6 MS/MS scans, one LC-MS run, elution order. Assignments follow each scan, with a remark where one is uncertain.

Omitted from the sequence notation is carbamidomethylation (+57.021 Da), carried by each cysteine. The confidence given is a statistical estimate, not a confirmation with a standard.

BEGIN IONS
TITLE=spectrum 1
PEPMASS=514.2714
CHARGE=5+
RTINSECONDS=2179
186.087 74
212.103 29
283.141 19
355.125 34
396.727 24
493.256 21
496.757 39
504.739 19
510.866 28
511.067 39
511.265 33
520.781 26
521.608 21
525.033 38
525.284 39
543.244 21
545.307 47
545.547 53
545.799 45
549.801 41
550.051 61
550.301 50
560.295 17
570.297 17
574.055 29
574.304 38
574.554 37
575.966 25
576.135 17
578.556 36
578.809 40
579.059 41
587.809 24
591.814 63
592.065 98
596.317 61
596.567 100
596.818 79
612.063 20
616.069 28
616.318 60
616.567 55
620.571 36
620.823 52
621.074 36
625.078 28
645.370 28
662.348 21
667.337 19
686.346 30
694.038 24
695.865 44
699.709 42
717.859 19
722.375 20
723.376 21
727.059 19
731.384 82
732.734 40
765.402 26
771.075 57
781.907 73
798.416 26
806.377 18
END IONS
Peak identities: 695.87 [y11++] | 731.38 [y12++ +A] | 781.91 [y13++ +T] | 521.61 [y13+++] | 699.71 [y17+++] | 732.73 [y18+++ +V] | 771.08 [y19+++ +D] | 186.09 [b2 +AN] | 722.38 [y12-H2O++] | 355.13 [b4-NH3] | 723.38 [b7-NH3] | 510.87 [parent-NH3^5] | 511.07 [parent-NH3^5 isotope] | 511.27 [parent-NH3^5 2nd isotope]
Proposed peptide: ANADVIRQHTATIRSLCDRNQK, 0.90
Organism: Homo sapiens | Order not shown by the fragments: A1-N2, I6-H9, T12-K22

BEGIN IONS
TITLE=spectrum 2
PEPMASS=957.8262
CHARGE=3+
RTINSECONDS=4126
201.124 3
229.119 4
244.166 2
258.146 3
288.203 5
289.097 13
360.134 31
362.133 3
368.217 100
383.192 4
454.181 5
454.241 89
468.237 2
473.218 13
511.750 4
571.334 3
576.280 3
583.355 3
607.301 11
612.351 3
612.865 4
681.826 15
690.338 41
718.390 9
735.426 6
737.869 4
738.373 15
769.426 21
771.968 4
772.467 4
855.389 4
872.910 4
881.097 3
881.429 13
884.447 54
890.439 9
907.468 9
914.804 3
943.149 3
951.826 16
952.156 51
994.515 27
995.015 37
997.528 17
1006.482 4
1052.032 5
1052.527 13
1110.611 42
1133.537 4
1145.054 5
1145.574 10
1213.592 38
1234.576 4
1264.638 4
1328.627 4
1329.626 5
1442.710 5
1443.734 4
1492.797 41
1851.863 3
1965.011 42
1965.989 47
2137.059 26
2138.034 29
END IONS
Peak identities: 288.20 [y2 +LR] | 735.43 [y6] | 368.22 [y6++] | 907.47 [y8 +GD] | 454.24 [y8++] | 511.75 [y9++ +D] | 690.34 [y12++ +QTQ] | 881.43 [y16++] | 994.52 [y18++ +LL] | 1052.03 [y19++ +D] | 1145.05 [y21++ +AD] | 229.12 [b2 +EV] | 583.36 [b5 +VVR] | 769.43 [b7 +AD] | 884.45 [b8 +D] | 997.53 [b9 +L] | 1110.61 [b10 +L] | 1492.80 [b14] | 1965.01 [b18] | 2137.06 [b20 +GD] | 571.33 [y5-NH3] | 718.39 [y6-NH3] | 890.44 [y8-NH3] | 1133.54 [y10-NH3] | 1234.58 [y11-NH3] | 681.83 [y12-NH3++] | 872.91 [y16-NH3++] | 201.12 [a2] | 951.83 [parent-H2O+++] | 952.16 [parent-NH3+++] | 383.19 [int(PLGD)] | 995.02 [y18++ isotope]
Proposed peptide: EVVVRADDLLPLGDQTQDGDFGSRLR, 0.90
Organism: Homo sapiens | Order not shown by the fragments: E1-V2, V3-R5, A6-D7, P11-D14, Q15-Q17, G19-D20, F21-R24, L25-R26

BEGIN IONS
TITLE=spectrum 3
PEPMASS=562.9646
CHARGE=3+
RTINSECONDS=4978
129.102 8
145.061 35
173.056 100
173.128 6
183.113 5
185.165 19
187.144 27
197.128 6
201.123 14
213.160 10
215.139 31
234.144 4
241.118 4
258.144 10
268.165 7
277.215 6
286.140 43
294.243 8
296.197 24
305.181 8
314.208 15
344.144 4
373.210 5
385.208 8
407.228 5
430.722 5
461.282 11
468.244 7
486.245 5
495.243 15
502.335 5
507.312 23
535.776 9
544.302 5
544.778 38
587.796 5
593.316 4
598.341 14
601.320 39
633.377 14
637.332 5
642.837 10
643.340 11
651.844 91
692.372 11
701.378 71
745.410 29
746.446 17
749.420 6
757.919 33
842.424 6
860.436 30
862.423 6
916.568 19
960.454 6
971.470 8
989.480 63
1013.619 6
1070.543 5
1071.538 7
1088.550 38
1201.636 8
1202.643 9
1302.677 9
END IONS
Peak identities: 234.14 [y2 +SK] | 305.18 [y3 +A] | 461.28 [y4 +R] | 598.34 [y5 +H] | 745.41 [y6 +F] | 373.21 [y6++] | 860.44 [y7 +D] | 430.72 [y7++] | 989.48 [y8 +E] | 495.24 [y8++] | 1088.55 [y9 +V] | 544.78 [y9++] | 1201.64 [y10 +L] | 601.32 [y10++] | 1302.68 [y11 +T] | 651.84 [y11++] | 701.38 [y12++ +V] | 757.92 [y13++ +I] | 173.06 [b1 +[Carbamyl]-E] | 286.14 [b2 +I] | 385.21 [b3 +V] | 129.10 [y1-H2O] | 842.42 [y7-H2O] | 971.47 [y8-H2O] | 1070.54 [y9-H2O] | 535.78 [y9-H2O++] | 642.84 [y11-H2O++] | 692.37 [y12-H2O++] | 468.24 [b4-H2O] | 1071.54 [b9-H2O] | 145.06 [a1] | 258.14 [a2] | 173.13 [int(VT-CO)] | 183.11 [int(VT-H2O)] | 185.17 [int(IV-CO)] | 187.14 [int(TL-CO)] | 197.13 [int(TL-H2O)] | 201.12 [int(VT)] | 213.16 [int(IV)] | 215.14 [int(TL)] | 296.20 [int(IVT-H2O)] | 314.21 [int(IVT)] | 344.14 [int(VED)] | 643.34 [y11-H2O++ isotope] | 1202.64 [y10 isotope]
Proposed peptide: [Carbamyl]-EIVTLVEDFHRASK, 0.99
Organism: Homo sapiens | Order not shown by the fragments: S13-K14

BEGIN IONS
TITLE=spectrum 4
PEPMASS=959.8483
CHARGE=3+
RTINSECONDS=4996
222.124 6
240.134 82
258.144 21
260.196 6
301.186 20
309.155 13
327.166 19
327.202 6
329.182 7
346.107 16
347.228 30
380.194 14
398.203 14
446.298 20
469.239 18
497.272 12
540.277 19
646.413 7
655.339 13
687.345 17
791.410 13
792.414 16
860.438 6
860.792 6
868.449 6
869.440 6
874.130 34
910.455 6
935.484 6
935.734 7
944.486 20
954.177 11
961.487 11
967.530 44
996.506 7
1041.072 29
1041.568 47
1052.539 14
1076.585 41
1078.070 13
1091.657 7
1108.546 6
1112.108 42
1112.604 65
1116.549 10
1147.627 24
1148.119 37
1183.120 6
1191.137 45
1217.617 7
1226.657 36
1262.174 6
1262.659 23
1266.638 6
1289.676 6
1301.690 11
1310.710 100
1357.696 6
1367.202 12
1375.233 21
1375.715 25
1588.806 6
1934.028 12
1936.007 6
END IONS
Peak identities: 260.20 [y2 +IK] | 347.23 [y3 +S] | 446.30 [y4 +V] | 646.41 [y6 +SL] | 1091.66 [y10] | 1934.03 [y17] | 967.53 [y17++] | 1041.07 [y18++ +F] | 1076.59 [y19++ +A] | 1112.11 [y20++ +A] | 1147.63 [y21++ +A] | 1191.14 [y22++ +S] | 1226.66 [y23++ +A] | 1262.17 [y24++ +A] | 1310.71 [y25++ +P] | 1375.23 [y26++ +E] | 258.14 [b2 +KE] | 497.27 [b5 +PAA] | 655.34 [b7 +SA] | 944.49 [b10 +AAF] | 1052.54 [b20++] | 1116.55 [b21++ +Q] | 1301.69 [y25-H2O++] | 240.13 [b2-H2O] | 1357.70 [b26-NH3++] | 327.20 [a3] | 954.18 [parent-NH3+++] | 327.17 [int(PAAS)] | 329.18 [int(LQS)] | 398.20 [int(PAASA)] | 469.24 [int(PAASAA)] | 1041.57 [y18++ isotope] | 1112.60 [y20++ isotope] | 1148.12 [y21++ isotope]
Proposed peptide: KEPAASAAAFPSQRTSWGFLQSLVSIK, 0.99
Organism: Homo sapiens | Order not shown by the fragments: P11-W17, G18-L20, S22-L23, I26-K27

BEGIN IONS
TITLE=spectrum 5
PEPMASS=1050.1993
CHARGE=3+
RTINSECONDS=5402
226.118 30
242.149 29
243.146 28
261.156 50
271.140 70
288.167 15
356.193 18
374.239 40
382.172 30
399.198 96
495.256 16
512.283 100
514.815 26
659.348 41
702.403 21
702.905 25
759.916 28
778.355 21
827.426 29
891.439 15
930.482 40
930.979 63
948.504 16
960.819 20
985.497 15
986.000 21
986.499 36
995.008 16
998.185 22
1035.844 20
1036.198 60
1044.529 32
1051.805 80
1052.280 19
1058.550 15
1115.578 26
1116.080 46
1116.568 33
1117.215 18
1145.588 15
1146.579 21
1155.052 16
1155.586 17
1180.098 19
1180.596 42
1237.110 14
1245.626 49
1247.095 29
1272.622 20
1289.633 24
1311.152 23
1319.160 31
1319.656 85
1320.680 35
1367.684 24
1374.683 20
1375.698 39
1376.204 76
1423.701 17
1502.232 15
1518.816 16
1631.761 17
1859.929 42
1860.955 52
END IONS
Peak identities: 261.16 [y2 +NK] | 374.24 [y3 +L] | 514.82 [y9++] | 702.40 [y12++ +LFD] | 1518.82 [y13 +D] | 759.92 [y13++] | 1859.93 [y16 +PED] | 930.48 [y16++] | 1058.55 [y18++ +KQ] | 1115.58 [y19++ +N] | 1180.10 [y20++ +E] | 1245.63 [y21++ +M] | 1319.16 [y22++ +F] | 1375.70 [y23++ +L] | 271.14 [b2 +[Carbamyl]-NL] | 399.20 [b3 +Q] | 512.28 [b4 +L] | 659.35 [b5 +F] | 1289.63 [b10] | 985.50 [y17-H2O++] | 986.00 [y17-NH3++] | 1237.11 [y21-NH3++] | 382.17 [b3-NH3] | 495.26 [b4-NH3] | 243.15 [a2] | 1044.53 [parent-NH3+++] | 226.12 [int(QP)] | 242.15 [int(LQ)] | 702.91 [y12++ isotope] | 930.98 [y16++ isotope] | 986.50 [y17-NH3++ isotope] | 1116.08 [y19++ isotope] | 1180.60 [y20++ isotope] | 1319.66 [y22++ isotope] | 1376.20 [y23++ isotope]
Proposed peptide: [Carbamyl]-NLQLFMENKQPEDDLFDRLNTGILNK, 0.99
Organism: Homo sapiens | Order not shown by the fragments: N1-L2, K9-Q10, P11-D13, L15-D17, R18-I23, N25-K26

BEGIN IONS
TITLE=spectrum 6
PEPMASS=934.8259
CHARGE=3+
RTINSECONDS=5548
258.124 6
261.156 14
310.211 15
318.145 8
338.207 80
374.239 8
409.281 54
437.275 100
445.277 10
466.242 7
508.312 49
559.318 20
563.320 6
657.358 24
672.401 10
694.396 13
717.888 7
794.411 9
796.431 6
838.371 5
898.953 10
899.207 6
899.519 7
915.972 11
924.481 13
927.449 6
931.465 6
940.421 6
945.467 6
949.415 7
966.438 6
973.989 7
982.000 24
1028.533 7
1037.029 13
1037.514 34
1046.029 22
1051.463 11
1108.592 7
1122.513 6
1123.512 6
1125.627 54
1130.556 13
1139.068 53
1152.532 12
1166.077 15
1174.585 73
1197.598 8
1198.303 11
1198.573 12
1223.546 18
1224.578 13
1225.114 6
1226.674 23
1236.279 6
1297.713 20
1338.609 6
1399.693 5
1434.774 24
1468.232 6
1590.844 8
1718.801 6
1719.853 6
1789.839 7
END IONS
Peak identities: 261.16 [y2 +NK] | 374.24 [y3 +L] | 445.28 [y4 +A] | 559.32 [y5 +N] | 672.40 [y6 +I] | 899.52 [y8 +NL] | 1125.63 [y10 +PE] | 563.32 [y10++] | 1226.67 [y11 +T] | 1297.71 [y12 +A] | 1434.77 [y13 +H] | 717.89 [y13++] | 1590.84 [y15 +GV] | 924.48 [y17++ +QE] | 982.00 [y18++ +D] | 1046.03 [y19++ +Q] | 1139.07 [y20++ +W] | 1174.59 [y21++ +A] | 1108.59 [y10-NH3] | 915.97 [y17-NH3++] | 1037.03 [y19-H2O++] | 1037.51 [y19-NH3++] | 1130.56 [y20-NH3++] | 1166.08 [y21-NH3++] | 338.21 [b3-NH3] | 437.28 [b4-NH3] | 508.31 [b5-NH3] | 694.40 [b6-NH3] | 258.12 [int(AW)]
Proposed peptide: QLLVAWQDQEGVHATPENLINALNK picked at isotope +1, 0.75 or Q[Deamidated]LLVAWQDQEGVHATPENLINALNK, 0.15
Either deamidation, or the instrument picked a heavier isotope.
Organism: Homo sapiens

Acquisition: Sample species: Homo sapiens. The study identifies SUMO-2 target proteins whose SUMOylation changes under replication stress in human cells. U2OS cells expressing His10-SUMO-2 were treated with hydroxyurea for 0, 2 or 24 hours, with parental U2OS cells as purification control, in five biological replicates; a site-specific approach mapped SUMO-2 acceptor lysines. Protein digestion was performed with trypsin. Fragmentation was done with HCD.